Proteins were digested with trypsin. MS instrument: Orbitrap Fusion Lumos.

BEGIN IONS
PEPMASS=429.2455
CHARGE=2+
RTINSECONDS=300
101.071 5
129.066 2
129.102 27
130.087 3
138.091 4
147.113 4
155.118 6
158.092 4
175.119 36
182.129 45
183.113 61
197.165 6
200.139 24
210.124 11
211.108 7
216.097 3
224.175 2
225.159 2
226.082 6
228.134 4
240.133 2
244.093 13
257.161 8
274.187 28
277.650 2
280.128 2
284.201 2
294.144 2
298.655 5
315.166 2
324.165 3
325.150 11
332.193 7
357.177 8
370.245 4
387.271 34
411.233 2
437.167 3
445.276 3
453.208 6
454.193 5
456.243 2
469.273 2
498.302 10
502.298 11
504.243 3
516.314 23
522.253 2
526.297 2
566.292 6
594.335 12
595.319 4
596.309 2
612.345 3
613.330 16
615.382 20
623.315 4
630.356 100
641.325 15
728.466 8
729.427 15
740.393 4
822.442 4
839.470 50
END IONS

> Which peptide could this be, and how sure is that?
QVQGLQGK (95%)

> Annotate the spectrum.
147.113 (y(1)+); 332.193 (y(3)+); 445.276 (y(4)+); 502.298 (y(5)+); 630.356 (y(6)+); 729.427 (y(7)+); 228.134 (b(2)+); 526.297 (b(5)+); 129.102 (y(1)-H2O+); 130.087 (y(1)-NH3+); 315.166 (y(3)-NH3+); 613.330 (y(6)-NH3+); 210.124 (b(2)-H2O+); 211.108 (b(2)-NH3+); 101.071 (a(1)+); 200.139 (a(2)+); 498.302 (a(5)+)